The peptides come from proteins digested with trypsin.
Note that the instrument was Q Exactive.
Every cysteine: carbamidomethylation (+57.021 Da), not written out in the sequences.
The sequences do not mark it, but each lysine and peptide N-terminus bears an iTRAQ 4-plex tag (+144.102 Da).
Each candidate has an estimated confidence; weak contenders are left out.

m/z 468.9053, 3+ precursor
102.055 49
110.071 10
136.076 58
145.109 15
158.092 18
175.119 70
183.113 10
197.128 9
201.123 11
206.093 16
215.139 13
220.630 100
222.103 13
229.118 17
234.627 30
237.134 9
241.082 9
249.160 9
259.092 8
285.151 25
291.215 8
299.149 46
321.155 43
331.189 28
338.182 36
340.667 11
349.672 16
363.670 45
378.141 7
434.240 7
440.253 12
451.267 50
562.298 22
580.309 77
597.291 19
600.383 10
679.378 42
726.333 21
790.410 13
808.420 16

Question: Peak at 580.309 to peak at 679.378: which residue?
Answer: For a gap of 99.069, the match is valine (V), with residue mass 99.068.

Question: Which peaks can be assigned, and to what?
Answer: y1 +R 175.119, y2 +Y 338.182, y3 +I 451.267, y4 +E 580.309, y5 +V 679.378, y6 +E 808.420, b1 +W 331.189, b2++ +H 234.627, b3 +E 597.291, b3++ 299.149, b4 +E 726.333, b4++ 363.670, y1-NH3 158.092, y2-NH3 321.155, y3-NH3 434.240, y4-H2O 562.298, y6-H2O 790.410, a2 440.253, internal-EV-CO 201.123, internal-EV 229.118, internal-EE-H2O 241.082, internal-EE 259.092, Imm-E 102.055, Imm-H 110.071, Imm-Y 136.076, tag ion 145.109

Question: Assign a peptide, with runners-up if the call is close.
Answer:
1) WHEEVEIYR (prob. 0.99)

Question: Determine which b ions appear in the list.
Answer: b1, b2, b3 and b4.

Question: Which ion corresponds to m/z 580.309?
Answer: The ion observed at m/z 580.309 is y4. It represents the last 4 residues (EIYR), charge 1+.

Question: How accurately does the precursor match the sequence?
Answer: Theory gives m/z 468.9058; the error is then -1.1 ppm.

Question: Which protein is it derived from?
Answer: Apolipoprotein A-I (APOA1, P15497, Bos taurus), residues 131 to 139.